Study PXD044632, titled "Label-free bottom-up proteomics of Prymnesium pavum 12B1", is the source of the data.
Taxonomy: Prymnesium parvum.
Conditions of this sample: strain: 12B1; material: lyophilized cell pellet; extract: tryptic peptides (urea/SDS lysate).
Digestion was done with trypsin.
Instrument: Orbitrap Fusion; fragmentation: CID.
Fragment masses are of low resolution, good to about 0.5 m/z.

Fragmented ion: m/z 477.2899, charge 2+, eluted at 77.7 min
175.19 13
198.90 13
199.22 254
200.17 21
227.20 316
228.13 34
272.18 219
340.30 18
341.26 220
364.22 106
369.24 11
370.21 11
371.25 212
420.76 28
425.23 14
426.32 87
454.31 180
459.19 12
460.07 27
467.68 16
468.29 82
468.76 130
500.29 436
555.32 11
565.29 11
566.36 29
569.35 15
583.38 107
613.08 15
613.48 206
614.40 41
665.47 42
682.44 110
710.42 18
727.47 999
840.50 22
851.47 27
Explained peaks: y1 +R at 175.19; y2 +P at 272.18; y3 +V at 371.25; y4 +E at 500.29; y5 +L at 613.48; y6 +N at 727.47; y6 2+ at 364.22; y7 +L at 840.50; y7 2+ at 420.76; b2 +LL at 227.20; b3 +N at 341.26; b4 +L at 454.31; b5 +E at 583.38; b6 +V at 682.44; b5-NH3 at 566.36; b6-NH3 at 665.47; a2 at 199.22; a4 at 426.32; prec-H2O 2+ at 468.29; y5 isotope at 614.40
Ranked matches:
  LLNLEVPR - confident, 99%
PTMs: none; Elemental formula: C43H76N12O12; Explained intensity: 90%; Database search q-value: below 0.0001; From protein: NADH-quinone oxidoreductase subunit D domain-containing protein (AB1Y20_019179, A0AB34JTI2); Position in protein: 146-153; Protein's organism: Prymnesium parvum; Stretches of unproven order: none